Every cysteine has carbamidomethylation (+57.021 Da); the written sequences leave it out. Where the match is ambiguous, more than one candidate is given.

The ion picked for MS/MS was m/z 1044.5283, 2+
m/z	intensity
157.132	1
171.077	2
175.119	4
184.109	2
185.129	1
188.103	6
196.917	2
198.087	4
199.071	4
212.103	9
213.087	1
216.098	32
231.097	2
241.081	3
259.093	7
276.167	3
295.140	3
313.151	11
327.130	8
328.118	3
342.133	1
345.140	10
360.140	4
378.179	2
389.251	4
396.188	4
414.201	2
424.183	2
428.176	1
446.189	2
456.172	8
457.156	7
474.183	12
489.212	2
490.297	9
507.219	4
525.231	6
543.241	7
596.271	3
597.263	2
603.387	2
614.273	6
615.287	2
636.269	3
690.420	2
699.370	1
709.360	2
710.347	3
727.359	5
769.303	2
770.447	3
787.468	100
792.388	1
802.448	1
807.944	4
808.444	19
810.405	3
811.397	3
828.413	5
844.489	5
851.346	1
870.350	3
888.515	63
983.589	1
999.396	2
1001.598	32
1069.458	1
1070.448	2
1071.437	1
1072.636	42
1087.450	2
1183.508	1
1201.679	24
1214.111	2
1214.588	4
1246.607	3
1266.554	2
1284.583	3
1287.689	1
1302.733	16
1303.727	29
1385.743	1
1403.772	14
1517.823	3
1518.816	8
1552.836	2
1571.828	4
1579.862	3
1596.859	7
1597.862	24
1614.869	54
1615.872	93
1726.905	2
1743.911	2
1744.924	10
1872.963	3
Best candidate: NTEEPNTTEALTPSLTLTR
ID confidence: firm
Alternatives: none
Modified residues: none; Precursor error: +1.8 ppm; Explained intensity: 77%; From protein: Uncharacterized protein (SMACR_06908, A0A8S8ZZ83); Residues: 496-514; Organism: Sordaria macrospora; Precursor neutral mass: 2087.042 Da; Residues whose order the peaks leave open: N1-T2
Labelled peaks: int AL-CO at 157.13, y1 at 175.12, int PN-CO at 184.11, int AL at 185.13, a2 at 188.10, b2-H2O at 198.09, b2-NH3 at 199.07, int PN at 212.10, int TE-H2O at 213.09, b2 at 216.10, int TE at 231.10, int EE-H2O at 241.08, int EE at 259.09, y2 at 276.17, int PNT-H2O at 295.14, int PNT at 313.15, b3-H2O at 327.13, b3 at 345.14, int TEE at 360.14, y3 at 389.25, int PNTT at 414.20, a4 at 446.19, b4-H2O at 456.17, b4-NH3 at 457.16, b4 at 474.18, y4 at 490.30, int PNTTE at 543.24, y5 at 603.39, int PNTTEA at 614.27, y6 at 690.42, b7-NH3 at 769.30, y7-NH3 at 770.45, y7 at 787.47, y15²⁺ at 807.94, b8-NH3 at 870.35, y8 at 888.52, y9-H2O at 983.59, b9-NH3 at 999.40, y9 at 1001.60, y10 at 1072.64, b10 at 1087.45, b11-NH3 at 1183.51, y11 at 1201.68, y12 at 1302.73, y13 at 1403.77, y14 at 1517.82, y15-H2O at 1596.86, y15 at 1614.87, y15 M+1 at 1615.87, y16 at 1743.91, y17 at 1872.96

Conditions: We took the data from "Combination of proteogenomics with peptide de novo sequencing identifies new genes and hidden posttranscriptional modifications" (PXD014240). Source species: Sordaria macrospora. Experimental condition: strain: R19027 (wild type); genotype: wild type; genome: PRJNA391581; material: mycelium; time: 7 days; medium: BMM liquid medium; method: trypsin digestion, pH 8. Protease for the digest: trypsin.